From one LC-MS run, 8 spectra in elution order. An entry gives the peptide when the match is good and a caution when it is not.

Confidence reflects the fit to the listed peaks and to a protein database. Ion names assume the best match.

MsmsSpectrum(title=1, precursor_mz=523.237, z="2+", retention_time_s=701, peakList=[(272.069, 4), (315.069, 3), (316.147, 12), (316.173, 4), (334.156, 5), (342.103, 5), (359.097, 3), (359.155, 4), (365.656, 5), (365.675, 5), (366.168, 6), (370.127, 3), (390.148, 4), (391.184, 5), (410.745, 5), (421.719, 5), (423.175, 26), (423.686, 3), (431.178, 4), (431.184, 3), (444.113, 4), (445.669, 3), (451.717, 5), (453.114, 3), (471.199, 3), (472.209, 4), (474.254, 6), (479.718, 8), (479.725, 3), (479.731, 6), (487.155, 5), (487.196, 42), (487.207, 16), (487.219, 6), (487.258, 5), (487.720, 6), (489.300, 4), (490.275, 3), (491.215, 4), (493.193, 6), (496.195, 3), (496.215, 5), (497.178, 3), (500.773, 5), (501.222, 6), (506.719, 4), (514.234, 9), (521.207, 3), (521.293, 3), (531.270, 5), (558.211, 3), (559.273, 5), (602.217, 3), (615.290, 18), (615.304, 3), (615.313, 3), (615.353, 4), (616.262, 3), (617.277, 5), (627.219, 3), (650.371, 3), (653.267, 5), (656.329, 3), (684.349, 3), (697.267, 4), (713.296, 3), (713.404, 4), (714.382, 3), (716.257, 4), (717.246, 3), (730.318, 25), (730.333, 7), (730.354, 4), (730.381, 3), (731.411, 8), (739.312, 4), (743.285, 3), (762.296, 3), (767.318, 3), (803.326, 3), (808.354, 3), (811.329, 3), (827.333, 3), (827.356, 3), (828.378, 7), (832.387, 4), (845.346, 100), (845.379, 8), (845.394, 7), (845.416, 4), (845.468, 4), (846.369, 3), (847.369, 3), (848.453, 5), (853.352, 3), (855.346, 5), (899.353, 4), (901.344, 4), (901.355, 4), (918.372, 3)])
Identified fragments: 390.148 -> y2 +Y[Phospho]K, 487.196 -> y3 +P, 615.290 -> y4 +K, 730.318 -> y5 +D, 845.346 -> y6 +D, 423.175 -> y6²⁺, 479.718 -> y7²⁺ +L, 316.147 -> b3 +SLD, 431.178 -> b4 +D, 559.273 -> b5 +K, 656.329 -> b6 +P, 899.353 -> b7 +Y[Phospho], 713.296 -> y5-NH3, 827.333 -> y6-H2O, 471.199 -> y7-NH3²⁺, 514.234 -> p-H2O²⁺, 359.155 -> int DDK
Top candidate: SLDDKPY[Phospho]K
Est. probability: 99%
Bonds covered: 7 of 7
Protein match: Zinc finger protein 22 (ZNF22, P17026)
Location: 49-56
Protein's organism: Homo sapiens

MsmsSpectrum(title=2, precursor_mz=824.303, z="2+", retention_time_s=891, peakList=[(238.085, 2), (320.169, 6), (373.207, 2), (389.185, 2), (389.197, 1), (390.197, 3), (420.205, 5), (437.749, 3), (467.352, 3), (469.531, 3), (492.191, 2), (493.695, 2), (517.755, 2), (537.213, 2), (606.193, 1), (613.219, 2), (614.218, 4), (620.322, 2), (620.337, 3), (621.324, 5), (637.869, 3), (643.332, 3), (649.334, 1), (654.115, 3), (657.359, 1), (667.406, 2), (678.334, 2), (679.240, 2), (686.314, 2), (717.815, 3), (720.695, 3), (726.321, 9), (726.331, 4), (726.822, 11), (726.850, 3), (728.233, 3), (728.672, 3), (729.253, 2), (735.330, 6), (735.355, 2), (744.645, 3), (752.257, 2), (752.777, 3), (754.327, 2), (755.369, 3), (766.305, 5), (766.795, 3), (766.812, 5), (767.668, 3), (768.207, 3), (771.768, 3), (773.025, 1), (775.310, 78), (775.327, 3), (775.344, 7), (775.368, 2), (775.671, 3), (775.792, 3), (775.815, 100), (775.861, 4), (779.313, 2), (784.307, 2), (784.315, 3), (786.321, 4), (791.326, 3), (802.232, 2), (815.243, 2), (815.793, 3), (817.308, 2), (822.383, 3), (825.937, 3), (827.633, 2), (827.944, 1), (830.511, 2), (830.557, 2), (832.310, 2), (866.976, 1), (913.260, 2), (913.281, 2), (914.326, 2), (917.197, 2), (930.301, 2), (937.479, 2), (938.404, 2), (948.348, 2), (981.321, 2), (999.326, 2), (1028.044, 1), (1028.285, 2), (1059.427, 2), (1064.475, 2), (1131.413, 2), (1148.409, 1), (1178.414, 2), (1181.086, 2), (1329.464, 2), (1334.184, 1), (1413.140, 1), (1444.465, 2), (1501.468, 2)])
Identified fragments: 420.205 -> y4, 620.322 -> y6 +SI, 735.355 -> y7 +D, 822.383 -> y8 +S, 320.169 -> b2 +RY, 913.260 -> b7, 1028.285 -> b8 +D, 1444.465 -> b12, 1501.468 -> b13 +G, 389.197 -> b3-H3PO4, 613.219 -> b5-H3PO4, 728.233 -> b6-H3PO4, 930.301 -> b8-H3PO4, 606.193 -> b10-NH3²⁺, 775.310 -> p-H3PO4²⁺, 815.793 -> p-NH3²⁺
Top candidate: RYS[Phospho]GS[Phospho]DSDSISEGK
Est. probability: 80%
Other candidates: RY[Phospho]SGS[Phospho]DSDSISEGK - 15%
The site of the modification is ambiguous.
Protein match: Chromodomain-helicase-DNA-binding protein 1 (CHD1, O14646)
Location: 1094-1107
Protein's organism: Homo sapiens

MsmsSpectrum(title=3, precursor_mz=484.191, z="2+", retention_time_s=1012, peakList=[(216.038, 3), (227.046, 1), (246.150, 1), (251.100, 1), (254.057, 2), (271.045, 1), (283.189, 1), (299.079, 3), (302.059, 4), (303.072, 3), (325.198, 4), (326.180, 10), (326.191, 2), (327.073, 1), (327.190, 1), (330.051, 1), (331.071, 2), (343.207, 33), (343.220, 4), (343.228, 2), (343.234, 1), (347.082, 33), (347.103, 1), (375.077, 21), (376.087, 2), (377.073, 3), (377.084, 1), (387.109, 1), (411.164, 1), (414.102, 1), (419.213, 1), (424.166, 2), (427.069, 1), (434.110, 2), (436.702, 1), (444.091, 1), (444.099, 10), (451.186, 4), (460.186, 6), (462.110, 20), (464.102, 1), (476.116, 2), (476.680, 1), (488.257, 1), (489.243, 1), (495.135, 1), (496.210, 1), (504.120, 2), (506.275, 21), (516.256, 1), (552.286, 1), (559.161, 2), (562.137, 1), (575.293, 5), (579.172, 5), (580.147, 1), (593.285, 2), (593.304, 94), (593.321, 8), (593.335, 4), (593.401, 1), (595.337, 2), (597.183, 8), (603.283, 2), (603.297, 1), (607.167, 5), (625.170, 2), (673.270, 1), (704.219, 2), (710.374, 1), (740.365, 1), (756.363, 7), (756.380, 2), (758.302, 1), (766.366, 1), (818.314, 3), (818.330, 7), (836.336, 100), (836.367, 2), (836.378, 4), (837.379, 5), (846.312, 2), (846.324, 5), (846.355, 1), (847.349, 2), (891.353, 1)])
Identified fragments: 343.207 -> y3 +PAR, 506.275 -> y4 +Y, 593.304 -> y5 +S, 836.336 -> y6 +Y[Phospho], 375.077 -> b2 +MY[Phospho], 462.110 -> b3 +S, 625.170 -> b4 +Y, 325.198 -> y3-H2O, 326.180 -> y3-NH3, 489.243 -> y4-NH3, 575.293 -> y5-H2O, 818.330 -> y6-H2O, 444.099 -> b3-H2O, 607.167 -> b4-H2O, 704.219 -> b5-H2O, 347.082 -> a2, 434.110 -> a3, 303.072 -> int Y[Phospho]S-CO, 331.071 -> int Y[Phospho]S
Top candidate: MY[Phospho]SYPAR
Est. probability: 99%
Bonds covered: 4 of 6
Protein match: Heterogeneous nuclear ribonucleoproteins C1/C2 (HNRNPC, P07910)
Location: 136-142
Protein's organism: Homo sapiens

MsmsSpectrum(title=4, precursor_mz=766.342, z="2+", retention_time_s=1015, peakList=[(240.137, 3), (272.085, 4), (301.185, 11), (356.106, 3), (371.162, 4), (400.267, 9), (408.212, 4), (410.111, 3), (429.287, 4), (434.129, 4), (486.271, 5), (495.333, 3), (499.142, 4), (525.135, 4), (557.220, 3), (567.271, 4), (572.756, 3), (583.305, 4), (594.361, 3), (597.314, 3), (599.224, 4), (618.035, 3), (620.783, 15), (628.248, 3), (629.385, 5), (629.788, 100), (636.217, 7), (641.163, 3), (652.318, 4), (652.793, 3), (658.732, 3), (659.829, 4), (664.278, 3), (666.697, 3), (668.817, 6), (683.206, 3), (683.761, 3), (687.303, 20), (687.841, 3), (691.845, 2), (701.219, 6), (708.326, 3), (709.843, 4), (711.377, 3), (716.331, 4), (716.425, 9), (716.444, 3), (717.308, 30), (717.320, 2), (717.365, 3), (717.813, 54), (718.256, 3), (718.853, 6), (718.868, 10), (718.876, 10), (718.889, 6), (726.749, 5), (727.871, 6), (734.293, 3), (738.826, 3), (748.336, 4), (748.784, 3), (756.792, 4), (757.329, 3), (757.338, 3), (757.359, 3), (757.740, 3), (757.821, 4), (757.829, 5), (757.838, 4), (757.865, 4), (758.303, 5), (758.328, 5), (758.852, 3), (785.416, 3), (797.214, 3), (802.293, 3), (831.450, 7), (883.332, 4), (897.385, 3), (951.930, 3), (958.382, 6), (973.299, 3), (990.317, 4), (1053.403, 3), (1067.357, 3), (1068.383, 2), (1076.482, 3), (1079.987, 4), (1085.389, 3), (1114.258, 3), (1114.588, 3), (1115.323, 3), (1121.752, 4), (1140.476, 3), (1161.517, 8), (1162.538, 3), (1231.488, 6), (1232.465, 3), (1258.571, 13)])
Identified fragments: 301.185 -> y3 +PGK, 429.287 -> y4 +K, 716.425 -> y7 +SSL, 831.450 -> y8 +D, 1161.517 -> y10 +SY[Phospho], 1258.571 -> y11 +P, 629.788 -> y11²⁺, 687.303 -> y12²⁺ +D, 371.162 -> b4, 701.219 -> b6 +SY[Phospho], 990.317 -> b9 +DSS, 1231.488 -> b11 +LK, 572.756 -> y10-NH3²⁺, 620.783 -> y11-H2O²⁺, 683.206 -> b6-H2O, 1085.389 -> b10-H2O, 757.329 -> p-H2O²⁺, 757.821 -> p-NH3²⁺
Top candidate: GTDPSY[Phospho]DSSLKPGK
Est. probability: 99%
Bonds covered: 8 of 13
Protein match: Roquin-1 (RC3H1, Q5TC82)
Location: 511-524
Protein's organism: Homo sapiens

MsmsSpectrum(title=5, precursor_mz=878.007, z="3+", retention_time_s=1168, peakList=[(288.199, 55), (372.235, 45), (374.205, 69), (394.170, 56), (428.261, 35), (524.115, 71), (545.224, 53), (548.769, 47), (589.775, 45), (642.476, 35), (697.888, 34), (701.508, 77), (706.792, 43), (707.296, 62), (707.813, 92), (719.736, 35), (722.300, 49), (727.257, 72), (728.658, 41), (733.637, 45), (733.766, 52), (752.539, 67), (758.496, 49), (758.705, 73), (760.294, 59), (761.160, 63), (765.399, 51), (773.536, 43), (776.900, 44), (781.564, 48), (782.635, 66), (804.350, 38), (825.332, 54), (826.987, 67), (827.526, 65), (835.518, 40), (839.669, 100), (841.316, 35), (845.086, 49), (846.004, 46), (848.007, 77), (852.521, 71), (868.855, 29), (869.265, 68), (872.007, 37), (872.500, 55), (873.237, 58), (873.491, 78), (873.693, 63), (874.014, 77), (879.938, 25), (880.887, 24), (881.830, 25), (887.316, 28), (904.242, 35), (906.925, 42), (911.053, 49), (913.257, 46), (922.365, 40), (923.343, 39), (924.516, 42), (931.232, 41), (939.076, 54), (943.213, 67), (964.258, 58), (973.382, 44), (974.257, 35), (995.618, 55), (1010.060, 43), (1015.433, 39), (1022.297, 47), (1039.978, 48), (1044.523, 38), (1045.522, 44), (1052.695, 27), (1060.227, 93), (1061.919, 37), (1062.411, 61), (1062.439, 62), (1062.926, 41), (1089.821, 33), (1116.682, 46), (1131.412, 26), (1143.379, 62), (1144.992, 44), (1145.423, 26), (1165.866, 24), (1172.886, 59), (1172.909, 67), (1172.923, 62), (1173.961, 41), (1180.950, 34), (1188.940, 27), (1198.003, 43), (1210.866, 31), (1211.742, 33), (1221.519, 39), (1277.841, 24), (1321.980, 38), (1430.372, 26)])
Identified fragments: 288.199 -> y2 +LR, 374.205 -> y6²⁺, 804.350 -> y14²⁺, 868.855 -> y15²⁺ +E, 1061.919 -> y18²⁺ +PC[Carbamidomethyl]E, 1145.423 -> y19²⁺ +S[Phospho], 1188.940 -> y20²⁺ +S, 1172.909 -> b21²⁺, 872.007 -> p-H2O³⁺, 1062.411 -> y18²⁺ 13C
Top candidate: GPTSS[Phospho]PC[Carbamidomethyl]EEEGDEGEEDRTSDLR
Est. probability: 85%
Other candidates: anything else - 15%
Bonds covered: 7 of 22
Protein match: Zinc finger CCCH domain-containing protein 18 (ZC3H18, Q86VM9)
Location: 91-113
Protein's organism: Homo sapiens

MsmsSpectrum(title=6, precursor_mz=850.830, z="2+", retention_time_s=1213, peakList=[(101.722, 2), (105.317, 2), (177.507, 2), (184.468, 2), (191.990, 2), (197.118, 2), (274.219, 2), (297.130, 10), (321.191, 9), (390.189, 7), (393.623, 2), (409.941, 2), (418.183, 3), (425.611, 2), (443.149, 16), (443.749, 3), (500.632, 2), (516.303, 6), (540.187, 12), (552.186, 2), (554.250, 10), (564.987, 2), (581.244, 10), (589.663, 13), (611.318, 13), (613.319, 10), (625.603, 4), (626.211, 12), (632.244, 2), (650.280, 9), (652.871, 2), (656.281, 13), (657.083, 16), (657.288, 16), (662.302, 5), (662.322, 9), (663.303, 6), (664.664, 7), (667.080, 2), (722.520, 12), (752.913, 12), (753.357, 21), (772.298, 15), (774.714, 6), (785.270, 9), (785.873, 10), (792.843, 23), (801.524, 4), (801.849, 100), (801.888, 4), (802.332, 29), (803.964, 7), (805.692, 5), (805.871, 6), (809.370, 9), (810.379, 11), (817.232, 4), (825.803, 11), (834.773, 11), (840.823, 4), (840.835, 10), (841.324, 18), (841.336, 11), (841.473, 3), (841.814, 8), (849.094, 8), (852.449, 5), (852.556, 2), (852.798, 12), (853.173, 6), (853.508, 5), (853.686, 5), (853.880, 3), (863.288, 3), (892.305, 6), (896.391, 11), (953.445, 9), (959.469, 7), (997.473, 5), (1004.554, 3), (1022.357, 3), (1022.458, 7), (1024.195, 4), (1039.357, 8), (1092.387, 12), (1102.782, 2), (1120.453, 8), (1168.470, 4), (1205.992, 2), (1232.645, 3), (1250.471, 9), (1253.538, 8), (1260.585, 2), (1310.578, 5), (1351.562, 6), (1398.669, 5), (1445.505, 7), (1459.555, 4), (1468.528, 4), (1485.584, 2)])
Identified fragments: 662.302 -> y6, 809.370 -> y7 +F, 896.391 -> y8 +S, 581.244 -> b5, 892.305 -> b8 +S[Phospho]GS, 1039.357 -> b9 +F, 1022.458 -> y10-H3PO4, 1022.357 -> b9-NH3, 801.849 -> p-H3PO4²⁺, 841.814 -> p-H2O²⁺
Top candidate: ASS[Phospho]RVS[Phospho]GSFPEDSSK
Est. probability: 35%
Other candidates: AS[Phospho]SRVS[Phospho]GSFPEDSSK - 35%; ASS[Phospho]RVSGS[Phospho]FPEDSSK - 10%; AS[Phospho]SRVSGS[Phospho]FPEDSSK - 10%
The site of the modification is ambiguous.
Protein match: Syntaxin-7 (STX7, O15400)
Location: 124-138
Protein's organism: Homo sapiens

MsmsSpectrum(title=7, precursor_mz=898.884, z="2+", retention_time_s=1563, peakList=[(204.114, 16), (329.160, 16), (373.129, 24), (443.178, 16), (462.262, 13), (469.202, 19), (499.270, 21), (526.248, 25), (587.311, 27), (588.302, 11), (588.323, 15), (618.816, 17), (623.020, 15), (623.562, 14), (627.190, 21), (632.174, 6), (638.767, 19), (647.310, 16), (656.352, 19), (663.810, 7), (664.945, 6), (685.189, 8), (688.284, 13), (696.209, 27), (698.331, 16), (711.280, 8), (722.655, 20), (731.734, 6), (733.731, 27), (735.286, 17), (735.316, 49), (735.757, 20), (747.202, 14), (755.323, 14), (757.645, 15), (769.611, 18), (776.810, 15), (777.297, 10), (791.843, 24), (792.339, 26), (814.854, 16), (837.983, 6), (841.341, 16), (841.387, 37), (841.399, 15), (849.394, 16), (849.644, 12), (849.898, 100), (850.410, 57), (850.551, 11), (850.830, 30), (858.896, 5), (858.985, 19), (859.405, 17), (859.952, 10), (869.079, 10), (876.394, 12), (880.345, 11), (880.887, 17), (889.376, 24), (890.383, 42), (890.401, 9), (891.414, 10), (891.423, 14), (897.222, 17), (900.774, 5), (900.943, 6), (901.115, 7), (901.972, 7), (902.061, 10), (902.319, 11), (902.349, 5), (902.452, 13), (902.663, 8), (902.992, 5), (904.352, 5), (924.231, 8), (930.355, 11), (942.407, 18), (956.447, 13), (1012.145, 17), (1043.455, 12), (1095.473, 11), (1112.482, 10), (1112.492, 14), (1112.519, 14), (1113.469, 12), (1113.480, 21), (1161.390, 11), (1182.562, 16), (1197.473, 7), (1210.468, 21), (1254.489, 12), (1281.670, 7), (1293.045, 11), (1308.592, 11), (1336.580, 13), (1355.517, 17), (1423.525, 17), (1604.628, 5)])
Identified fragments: 587.311 -> y5, 1254.489 -> y9, 1355.517 -> y10 +T, 791.843 -> y12²⁺ +NL, 942.407 -> b7, 1043.455 -> b8 +T, 1210.468 -> b9 +S[Phospho], 526.248 -> b5-NH3, 1112.482 -> b9-H3PO4, 1604.628 -> b13-H2O, 849.898 -> p-H3PO4²⁺, 890.383 -> p-NH3²⁺, 792.339 -> y12²⁺ 13C
Top candidate: VDNLTY[Phospho]RTS[Phospho]PDSLR
Est. probability: 85%
Other candidates: anything else - 15%
Bonds covered: 6 of 13
Protein match: Serine/arginine-rich splicing factor 8 (SRSF8, Q9BRL6)
Location: 18-31
Protein's organism: Homo sapiens

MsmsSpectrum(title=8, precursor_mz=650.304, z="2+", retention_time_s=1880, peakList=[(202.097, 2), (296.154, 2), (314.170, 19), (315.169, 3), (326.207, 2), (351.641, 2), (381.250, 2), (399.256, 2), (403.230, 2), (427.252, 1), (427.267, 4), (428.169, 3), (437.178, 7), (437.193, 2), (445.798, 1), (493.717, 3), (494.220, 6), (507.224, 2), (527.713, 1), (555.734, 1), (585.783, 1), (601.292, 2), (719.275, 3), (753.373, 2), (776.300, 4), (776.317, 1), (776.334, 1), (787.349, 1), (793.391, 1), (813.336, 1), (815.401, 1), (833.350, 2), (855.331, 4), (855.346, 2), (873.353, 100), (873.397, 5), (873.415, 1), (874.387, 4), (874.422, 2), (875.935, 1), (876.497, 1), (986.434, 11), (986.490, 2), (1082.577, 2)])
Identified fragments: 719.275 -> y5, 776.300 -> y6 +G, 873.353 -> y7 +P, 437.178 -> y7²⁺, 986.434 -> y8 +I, 493.717 -> y8²⁺, 585.783 -> y10²⁺ +AI, 314.170 -> b3 +EAI, 427.252 -> b4 +I, 855.346 -> y7-H2O, 428.169 -> y7-H2O²⁺, 381.250 -> int IIPG
Top candidate: EAIIPGSVY[Phospho]DR
Est. probability: 98%
Bonds covered: 5 of 10
Protein match: Regulator of nonsense transcripts 1 (UPF1, Q92900)
Location: 950-960
Protein's organism: Homo sapiens

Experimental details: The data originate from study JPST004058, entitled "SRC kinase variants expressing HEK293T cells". The sample was taken from Homo sapiens. Lysate digested with EasyPep Mini kit; phosphopeptides enriched with High-Select TiO2 kit; LC-MS/MS. Recorded for this sample: strain: HEK293T; material: cell lysate; extract: TiO2 phosphopeptide enrichment. Cleaved with trypsin.